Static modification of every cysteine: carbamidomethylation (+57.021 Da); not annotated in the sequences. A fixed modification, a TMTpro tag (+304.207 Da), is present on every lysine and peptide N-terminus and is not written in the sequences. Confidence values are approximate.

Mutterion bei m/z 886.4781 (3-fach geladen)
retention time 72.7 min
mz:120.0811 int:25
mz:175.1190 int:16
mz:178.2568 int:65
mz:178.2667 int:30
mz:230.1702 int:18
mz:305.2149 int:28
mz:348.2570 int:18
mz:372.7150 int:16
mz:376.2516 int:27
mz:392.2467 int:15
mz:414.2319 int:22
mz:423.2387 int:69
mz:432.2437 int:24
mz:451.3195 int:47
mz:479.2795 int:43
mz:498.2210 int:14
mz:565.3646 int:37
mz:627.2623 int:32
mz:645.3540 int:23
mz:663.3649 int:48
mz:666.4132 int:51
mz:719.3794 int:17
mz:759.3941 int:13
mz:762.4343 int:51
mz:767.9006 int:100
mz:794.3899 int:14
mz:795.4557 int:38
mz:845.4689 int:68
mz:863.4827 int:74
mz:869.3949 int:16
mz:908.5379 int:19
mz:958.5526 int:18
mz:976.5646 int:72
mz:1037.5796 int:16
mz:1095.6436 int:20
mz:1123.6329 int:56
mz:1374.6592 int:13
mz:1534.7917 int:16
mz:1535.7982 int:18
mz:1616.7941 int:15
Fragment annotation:
- y1, 451.3195
- y2, 565.3646
- y3, 666.4132
- y4, 795.4557
- y5, 908.5379
- y6, 1037.5796
- y10^2+, 719.3794
- y11, 1534.7917
- y11^2+, 767.9006
- b1, 392.2467
- b2, 479.2795
- b4, 663.3649
- b5, 762.4343
- b6, 863.4827
- b7, 976.5646
- b8, 1123.6329
- y11-17^2+, 759.3941
- b4-18, 645.3540
- b6-18, 845.4689
- b7-18, 958.5526
- a8, 1095.6436
- internal PPSSE, 498.2210
- internal PPSSEE, 627.2623
- imm F, 120.0811
- cleaved tag, 305.2149
- y11 isotope, 1535.7982
Best match: SSPSVTLFPPSSEELETNK (confidence 99%)
Modifications: only the fixed ones
Formula: C105[13C]14H191N23[15N]4O40
Calculated monoisotopic mass: 2656.4093 Da
Mass error: +1.2 ppm
Explained intensity: 73%
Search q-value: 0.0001
Measured neutral mass: 2656.412 Da

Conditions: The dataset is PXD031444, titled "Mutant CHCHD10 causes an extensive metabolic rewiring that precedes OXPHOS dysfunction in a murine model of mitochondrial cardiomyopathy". Material from Mus musculus was analysed. The sample: material: heart. The peptides come from proteins digested with trypsin. Acquisition details: instrument Orbitrap Fusion Lumos, fragmentation HCD.